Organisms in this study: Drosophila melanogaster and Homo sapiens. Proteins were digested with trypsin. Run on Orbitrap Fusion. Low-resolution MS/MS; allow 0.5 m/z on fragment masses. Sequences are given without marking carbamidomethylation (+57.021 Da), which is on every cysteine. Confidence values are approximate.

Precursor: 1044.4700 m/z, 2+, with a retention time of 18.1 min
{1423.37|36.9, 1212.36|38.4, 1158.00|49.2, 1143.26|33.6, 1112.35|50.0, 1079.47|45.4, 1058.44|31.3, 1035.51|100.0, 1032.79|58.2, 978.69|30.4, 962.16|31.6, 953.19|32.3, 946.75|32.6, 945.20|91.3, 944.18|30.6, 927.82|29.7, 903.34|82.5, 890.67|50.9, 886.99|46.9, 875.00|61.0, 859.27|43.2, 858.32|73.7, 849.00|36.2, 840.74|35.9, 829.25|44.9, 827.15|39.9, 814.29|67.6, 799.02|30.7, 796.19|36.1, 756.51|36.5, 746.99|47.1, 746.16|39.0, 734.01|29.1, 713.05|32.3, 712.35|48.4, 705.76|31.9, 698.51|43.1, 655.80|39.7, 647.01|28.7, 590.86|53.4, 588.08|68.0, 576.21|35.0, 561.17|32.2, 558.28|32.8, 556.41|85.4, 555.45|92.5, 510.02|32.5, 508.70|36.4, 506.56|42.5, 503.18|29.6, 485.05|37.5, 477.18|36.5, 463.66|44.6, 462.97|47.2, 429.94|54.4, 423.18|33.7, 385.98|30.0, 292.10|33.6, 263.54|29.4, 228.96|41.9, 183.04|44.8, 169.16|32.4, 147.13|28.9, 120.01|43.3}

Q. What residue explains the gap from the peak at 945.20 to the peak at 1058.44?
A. The observed gap, 113.24, agrees with the residue mass of leucine or isoleucine (L/I), 113.08.

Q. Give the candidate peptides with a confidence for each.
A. NNSCDTPSPGISPNAIGGDSK (99%)

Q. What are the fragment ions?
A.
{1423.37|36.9 unknown, 1212.36|38.4 y13, 1158.00|49.2 unknown, 1143.26|33.6 b11, 1112.35|50.0 unknown, 1079.47|45.4 unknown, 1058.44|31.3 y11, 1035.51|100.0 p-H2O++, 1032.79|58.2 unknown, 978.69|30.4 unknown, 962.16|31.6 unknown, 953.19|32.3 unknown, 946.75|32.6 unknown, 945.20|91.3 y10, 944.18|30.6 unknown, 927.82|29.7 unknown, 903.34|82.5 unknown, 890.67|50.9 unknown, 886.99|46.9 y18++, 875.00|61.0 unknown, 859.27|43.2 y9 isotope, 858.32|73.7 y9, 849.00|36.2 unknown, 840.74|35.9 unknown, 829.25|44.9 unknown, 827.15|39.9 unknown, 814.29|67.6 unknown, 799.02|30.7 unknown, 796.19|36.1 unknown, 756.51|36.5 unknown, 746.99|47.1 unknown, 746.16|39.0 unknown, 734.01|29.1 unknown, 713.05|32.3 unknown, 712.35|48.4 unknown, 705.76|31.9 unknown, 698.51|43.1 unknown, 655.80|39.7 unknown, 647.01|28.7 y7, 590.86|53.4 b5, 588.08|68.0 unknown, 576.21|35.0 y6, 561.17|32.2 unknown, 558.28|32.8 y12++, 556.41|85.4 unknown, 555.45|92.5 unknown, 510.02|32.5 unknown, 508.70|36.4 unknown, 506.56|42.5 unknown, 503.18|29.6 unknown, 485.05|37.5 unknown, 477.18|36.5 unknown, 463.66|44.6 unknown, 462.97|47.2 y5, 429.94|54.4 unknown, 423.18|33.7 unknown, 385.98|30.0 unknown, 292.10|33.6 unknown, 263.54|29.4 unknown, 228.96|41.9 b2, 183.04|44.8 unknown, 169.16|32.4 unknown, 147.13|28.9 y1, 120.01|43.3 unknown}

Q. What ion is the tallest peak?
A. You are looking at p-H2O++ at m/z 1035.51, which corresponds to the whole peptide after loss of water.